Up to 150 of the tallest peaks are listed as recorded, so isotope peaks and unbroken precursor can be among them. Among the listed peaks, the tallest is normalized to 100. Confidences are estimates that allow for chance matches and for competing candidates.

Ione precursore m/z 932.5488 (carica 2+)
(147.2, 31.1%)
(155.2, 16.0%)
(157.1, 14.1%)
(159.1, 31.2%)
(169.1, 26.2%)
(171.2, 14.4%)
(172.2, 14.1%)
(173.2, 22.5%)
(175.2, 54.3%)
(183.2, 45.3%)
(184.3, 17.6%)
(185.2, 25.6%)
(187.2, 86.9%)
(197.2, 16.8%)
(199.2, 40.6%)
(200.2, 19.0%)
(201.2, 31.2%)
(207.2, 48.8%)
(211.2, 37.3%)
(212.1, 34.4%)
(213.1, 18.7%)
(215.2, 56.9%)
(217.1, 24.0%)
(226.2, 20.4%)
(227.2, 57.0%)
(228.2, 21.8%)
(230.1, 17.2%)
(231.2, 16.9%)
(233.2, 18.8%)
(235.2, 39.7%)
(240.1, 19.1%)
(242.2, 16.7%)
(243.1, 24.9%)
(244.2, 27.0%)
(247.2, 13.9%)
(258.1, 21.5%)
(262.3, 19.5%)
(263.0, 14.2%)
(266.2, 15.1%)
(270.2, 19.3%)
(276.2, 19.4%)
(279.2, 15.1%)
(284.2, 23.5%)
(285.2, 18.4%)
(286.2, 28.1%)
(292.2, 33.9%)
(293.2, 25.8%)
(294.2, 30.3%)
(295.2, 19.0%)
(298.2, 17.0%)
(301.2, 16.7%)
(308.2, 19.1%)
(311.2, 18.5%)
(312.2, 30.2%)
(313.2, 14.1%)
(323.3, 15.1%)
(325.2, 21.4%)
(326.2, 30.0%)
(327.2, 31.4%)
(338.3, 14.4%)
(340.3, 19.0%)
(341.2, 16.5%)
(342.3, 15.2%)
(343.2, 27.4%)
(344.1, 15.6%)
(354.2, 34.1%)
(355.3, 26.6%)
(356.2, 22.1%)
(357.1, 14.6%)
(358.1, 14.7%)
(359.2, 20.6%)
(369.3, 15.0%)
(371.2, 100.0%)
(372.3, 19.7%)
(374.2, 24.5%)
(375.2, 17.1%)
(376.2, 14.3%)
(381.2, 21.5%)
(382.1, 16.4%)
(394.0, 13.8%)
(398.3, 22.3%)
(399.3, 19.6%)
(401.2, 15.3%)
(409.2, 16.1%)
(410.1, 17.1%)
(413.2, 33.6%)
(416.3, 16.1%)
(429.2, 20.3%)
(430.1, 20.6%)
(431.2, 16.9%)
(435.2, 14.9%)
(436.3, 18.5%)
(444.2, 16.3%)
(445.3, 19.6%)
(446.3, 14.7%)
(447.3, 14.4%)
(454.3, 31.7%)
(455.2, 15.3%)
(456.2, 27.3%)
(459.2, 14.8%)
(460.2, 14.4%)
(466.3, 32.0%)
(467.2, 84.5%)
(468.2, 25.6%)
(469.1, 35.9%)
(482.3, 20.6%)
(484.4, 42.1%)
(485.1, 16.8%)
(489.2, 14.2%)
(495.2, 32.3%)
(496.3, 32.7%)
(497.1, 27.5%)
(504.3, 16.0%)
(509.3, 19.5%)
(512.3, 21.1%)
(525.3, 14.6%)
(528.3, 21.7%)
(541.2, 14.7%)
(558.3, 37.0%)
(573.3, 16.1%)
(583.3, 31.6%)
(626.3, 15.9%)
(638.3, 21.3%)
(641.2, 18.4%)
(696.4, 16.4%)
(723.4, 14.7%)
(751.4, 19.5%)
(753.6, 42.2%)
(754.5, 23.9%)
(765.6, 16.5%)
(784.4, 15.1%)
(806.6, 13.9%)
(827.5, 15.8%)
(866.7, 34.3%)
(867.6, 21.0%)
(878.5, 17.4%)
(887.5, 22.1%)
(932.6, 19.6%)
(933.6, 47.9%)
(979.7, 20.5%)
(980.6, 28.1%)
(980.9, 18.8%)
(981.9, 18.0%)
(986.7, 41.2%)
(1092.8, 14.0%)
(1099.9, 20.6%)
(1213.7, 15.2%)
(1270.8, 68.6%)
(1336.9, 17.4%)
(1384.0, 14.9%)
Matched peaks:
y(1)-H2O	157.1
y(1)	175.2
a(2)	187.2
b(2)-H2O	197.2
b(2)	215.2
a(3)	258.1
b(3)	286.2
y(3)	371.2
y(3) iso1	372.3
y(4)-H2O	466.3
y(4)	484.4
b(5)-NH3	512.3
y(5)	583.3
b(6)-H2O	626.3
y(7)	753.6
y(8)	866.7
y(8) iso1	867.6
y(9)	979.7
b(9)-H2O	980.6
y(10)	1092.8
Match: TIAENDQLLIGLVIPVR
How sure: 99%
Modified residues: none
Chemical formula: C84H146N22O25
Calculated mass: 1863.0829 Da
Precursor mass error: +0.1 ppm
Intensity explained: 19%
Backbone bonds with an ion: 10 of 16
Protein match: Laminin subunit alpha (LOC412663, A0A7M7MR84)
Taxon: Apis mellifera
Stretches of unproven order: T1-I2, E4-Q7, G11-L12, P15-V16

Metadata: The sample under study is from Apis mellifera. The sample: material: hemocytes; extract: cell-surface tryptic shaving peptides. Digest: trypsin. MS2 spectra: HCD, acquired on Orbitrap Exploris 240. Fragment tolerance: 0.5 m/z.